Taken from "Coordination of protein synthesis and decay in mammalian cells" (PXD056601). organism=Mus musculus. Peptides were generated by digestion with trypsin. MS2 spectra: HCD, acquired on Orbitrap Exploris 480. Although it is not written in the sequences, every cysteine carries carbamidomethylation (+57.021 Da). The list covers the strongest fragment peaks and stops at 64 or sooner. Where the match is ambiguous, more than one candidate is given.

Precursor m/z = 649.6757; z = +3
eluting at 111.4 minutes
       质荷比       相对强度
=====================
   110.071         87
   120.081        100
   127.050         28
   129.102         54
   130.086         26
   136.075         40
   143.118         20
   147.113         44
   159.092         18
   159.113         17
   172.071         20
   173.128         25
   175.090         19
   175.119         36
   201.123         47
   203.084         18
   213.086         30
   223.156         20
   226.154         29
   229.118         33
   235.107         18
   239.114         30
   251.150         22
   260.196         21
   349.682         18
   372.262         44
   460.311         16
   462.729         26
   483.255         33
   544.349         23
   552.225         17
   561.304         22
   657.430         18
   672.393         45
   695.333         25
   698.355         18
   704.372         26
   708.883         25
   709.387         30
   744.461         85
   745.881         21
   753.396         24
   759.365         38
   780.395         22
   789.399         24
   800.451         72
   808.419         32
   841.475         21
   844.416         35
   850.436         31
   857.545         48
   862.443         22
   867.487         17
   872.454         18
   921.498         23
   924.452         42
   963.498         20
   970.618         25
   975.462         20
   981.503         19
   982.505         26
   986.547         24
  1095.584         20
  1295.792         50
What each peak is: 129.102 y1-H2O, 130.086 y1-NH3, 147.113 y1, 260.196 y2, 460.311 y4, 672.393 y6, 800.451 y8, 986.547 y10
Best match: MSGIDATTALSVGAPDVTLK, 90%
Modifications: none; Chemical formula: C83H143N21O30S; Theoretical neutral mass: 1946.0030 Da; Precursor error: +1.1 ppm; Backbone bonds with an ion: 6 of 19; Organism: Mus musculus; Observed mass: 1946.005 Da; Residues the ladder does not order: M1-L10, S11-V12, G13-A14, P15-D16, V17-T18
Another precursor seems to contribute: GNPSGIQPDLLISLTAPKK [z=3] - 172.071 b2, 372.262 y3, 657.430 y6, 744.461 y7, 857.545 y8, 1295.792 y12